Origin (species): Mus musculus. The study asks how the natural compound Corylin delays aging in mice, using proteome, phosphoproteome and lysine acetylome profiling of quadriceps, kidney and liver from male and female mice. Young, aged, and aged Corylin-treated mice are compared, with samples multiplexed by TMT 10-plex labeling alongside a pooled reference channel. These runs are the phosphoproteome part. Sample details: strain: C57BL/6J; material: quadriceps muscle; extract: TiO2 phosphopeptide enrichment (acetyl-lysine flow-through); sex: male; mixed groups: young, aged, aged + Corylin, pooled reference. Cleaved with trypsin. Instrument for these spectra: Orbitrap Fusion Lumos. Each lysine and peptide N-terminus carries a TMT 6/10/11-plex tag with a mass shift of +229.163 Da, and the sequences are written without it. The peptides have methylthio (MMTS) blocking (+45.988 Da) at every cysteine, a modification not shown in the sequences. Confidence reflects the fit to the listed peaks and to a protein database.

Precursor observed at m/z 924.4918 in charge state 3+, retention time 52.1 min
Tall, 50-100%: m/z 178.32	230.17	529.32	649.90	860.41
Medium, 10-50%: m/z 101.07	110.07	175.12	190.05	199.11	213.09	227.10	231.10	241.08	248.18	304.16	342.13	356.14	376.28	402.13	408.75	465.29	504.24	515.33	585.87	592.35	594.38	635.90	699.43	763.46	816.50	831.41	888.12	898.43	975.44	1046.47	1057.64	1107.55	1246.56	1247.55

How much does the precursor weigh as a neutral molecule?
Taking the proton mass 1.00728 off the m/z and then multiplying by 3 gives 2770.454 Da.

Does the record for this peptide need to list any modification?
Modifications to report: none.

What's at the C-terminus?
R (arginine).

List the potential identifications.
KNDLQLQVQAEADGLADAEER
How sure: firm, 99%
Could also be: nothing close

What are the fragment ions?
101.07: Q immonium, 175.12: y1, 230.17: whole tag, 304.16: y2, 408.75: b3^2, 465.29: b4^2, 504.24: y4, 529.32: b5^2, 585.87: b6^2, 649.90: b7^2, 699.43: b8^2, 763.46: b9^2, 816.50: b3, 860.41: y8, 975.44: y9, 1046.47: y10, 1057.64: b5, 1246.56: y12, 1247.55: y12 M+1

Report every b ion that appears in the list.
b3, b4, b5, b6, b7, b8 and b9.

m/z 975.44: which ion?
mz=975.44; ion=y9; description=the last 9 residues (DGLADAEER), charge 1+

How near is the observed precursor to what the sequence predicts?
Theoretical m/z = 924.4907, thus error = +1.2 ppm.